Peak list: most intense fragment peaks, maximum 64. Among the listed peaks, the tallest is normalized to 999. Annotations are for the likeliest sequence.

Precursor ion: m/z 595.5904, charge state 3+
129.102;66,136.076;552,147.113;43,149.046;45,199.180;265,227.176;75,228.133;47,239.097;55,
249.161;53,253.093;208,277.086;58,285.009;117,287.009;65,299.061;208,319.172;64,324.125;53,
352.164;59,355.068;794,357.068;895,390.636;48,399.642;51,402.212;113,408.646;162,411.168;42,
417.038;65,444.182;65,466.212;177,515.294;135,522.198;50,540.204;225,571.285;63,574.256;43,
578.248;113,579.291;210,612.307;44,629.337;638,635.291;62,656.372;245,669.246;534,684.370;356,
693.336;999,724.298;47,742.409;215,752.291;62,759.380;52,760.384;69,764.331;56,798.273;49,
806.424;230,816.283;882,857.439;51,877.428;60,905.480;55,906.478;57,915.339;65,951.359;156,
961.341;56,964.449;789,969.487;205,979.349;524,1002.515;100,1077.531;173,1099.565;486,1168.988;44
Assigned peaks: 319.17 -> y3+ | 466.21 -> y4+ | 579.29 -> y5+ | 693.34 -> y6+ | 806.42 -> y7+ | 969.49 -> y8+ | 253.09 -> b2+ | 324.13 -> b3+ | 411.17 -> b4+ | 540.20 -> b5+ | 669.25 -> b6+ | 816.28 -> b7+ | 408.65 -> b7++ | 979.35 -> b8+ | 402.21 -> y4-CH4SO+ | 515.29 -> y5-CH4SO+ | 629.34 -> y6-CH4SO+ | 905.48 -> y8-CH4SO+ | 522.20 -> b5-H2O+ | 752.29 -> b7-CH4SO+ | 798.27 -> b7-H2O+ | 399.64 -> b7-H2O++ | 961.34 -> b8-H2O+ | 951.36 -> a8+ | 574.26 -> precursor-CH4SO+++ | 228.13 -> LN internal | 277.09 -> EM[+15.9949] internal | 136.08 -> Y immonium | 906.48 -> y8-CH4SO+ M+1
Candidate: HDASEEM[+15.9949]YLNIM[+15.9949]SGR, secure
Explained intensity: 53% | Observed mass: 1783.749 Da | Residues the ladder does not order: H1-D2, S13-R15

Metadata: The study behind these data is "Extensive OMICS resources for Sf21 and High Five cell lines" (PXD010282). Species in the dataset: Spodoptera frugiperda and Trichoplusia ni. Experimental condition: strain: High Five; material: cells; extract: tryptic peptides, high pH reversed-phase prefractionated; method: MaxQuant Andromeda peak list, HCD FTMS. For digestion, trypsin was used. Peaks come from MaxQuant's processed lists, in which most multiply charged fragments are given as 1+.